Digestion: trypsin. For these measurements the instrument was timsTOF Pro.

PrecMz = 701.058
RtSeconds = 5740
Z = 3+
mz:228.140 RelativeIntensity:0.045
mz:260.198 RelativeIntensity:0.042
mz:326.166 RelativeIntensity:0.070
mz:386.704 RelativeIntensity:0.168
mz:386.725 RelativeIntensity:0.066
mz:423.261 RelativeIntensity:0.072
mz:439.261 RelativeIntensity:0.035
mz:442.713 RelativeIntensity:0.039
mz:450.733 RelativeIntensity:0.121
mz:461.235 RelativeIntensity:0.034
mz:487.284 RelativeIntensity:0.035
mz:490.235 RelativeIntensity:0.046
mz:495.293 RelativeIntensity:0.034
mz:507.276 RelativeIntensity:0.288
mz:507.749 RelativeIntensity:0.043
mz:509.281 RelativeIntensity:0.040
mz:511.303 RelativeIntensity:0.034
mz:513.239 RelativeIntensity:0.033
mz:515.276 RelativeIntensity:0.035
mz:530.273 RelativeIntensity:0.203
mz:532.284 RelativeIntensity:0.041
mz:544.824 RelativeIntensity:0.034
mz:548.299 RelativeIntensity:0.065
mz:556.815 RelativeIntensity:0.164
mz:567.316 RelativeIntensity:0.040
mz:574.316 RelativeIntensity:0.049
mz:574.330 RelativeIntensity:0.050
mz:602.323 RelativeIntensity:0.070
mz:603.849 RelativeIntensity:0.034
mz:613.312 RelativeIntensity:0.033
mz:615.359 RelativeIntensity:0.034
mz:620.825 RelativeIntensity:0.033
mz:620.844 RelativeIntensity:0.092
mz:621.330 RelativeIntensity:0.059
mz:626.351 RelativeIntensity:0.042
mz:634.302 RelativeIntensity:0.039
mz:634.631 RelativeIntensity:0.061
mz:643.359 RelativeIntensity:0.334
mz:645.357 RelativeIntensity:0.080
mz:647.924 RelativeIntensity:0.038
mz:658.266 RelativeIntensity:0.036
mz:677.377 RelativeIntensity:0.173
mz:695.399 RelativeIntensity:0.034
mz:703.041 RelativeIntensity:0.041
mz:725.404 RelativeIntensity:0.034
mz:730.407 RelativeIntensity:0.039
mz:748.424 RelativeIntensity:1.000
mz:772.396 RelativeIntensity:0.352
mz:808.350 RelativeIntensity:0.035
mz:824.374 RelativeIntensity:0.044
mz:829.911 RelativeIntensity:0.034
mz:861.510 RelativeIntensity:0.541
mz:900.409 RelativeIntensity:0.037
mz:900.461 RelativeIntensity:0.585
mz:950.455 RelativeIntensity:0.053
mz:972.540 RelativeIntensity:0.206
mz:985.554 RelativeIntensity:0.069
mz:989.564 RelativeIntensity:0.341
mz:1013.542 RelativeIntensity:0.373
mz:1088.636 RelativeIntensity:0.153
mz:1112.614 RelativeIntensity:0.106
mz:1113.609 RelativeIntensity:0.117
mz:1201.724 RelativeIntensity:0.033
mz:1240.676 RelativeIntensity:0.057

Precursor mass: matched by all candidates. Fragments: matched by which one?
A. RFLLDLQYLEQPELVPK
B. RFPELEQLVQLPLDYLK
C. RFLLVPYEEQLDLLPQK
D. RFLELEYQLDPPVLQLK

Selected: B, RFPELEQLVQLPLDYLK.

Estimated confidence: very strong
Peak assignments:
260.198 y2
386.704 b6^2
423.261 y3
450.733 b7^2
495.293 y8^2
507.276 b8^2
513.239 b4-NH3
530.273 b4
544.824 y9^2
548.299 b9-NH3^2
556.815 b9^2
602.323 int PLDYL
615.359 a5
620.844 b10^2
643.359 b5
677.377 b11^2
730.407 y6-H2O
748.424 y6
772.396 b6
861.510 y7
900.461 b7
972.540 y8-NH3
985.554 a8
989.564 y8
1013.542 b8
1088.636 y9
1112.614 b9
1113.609 b9 M+1
1201.724 y10
1240.676 b10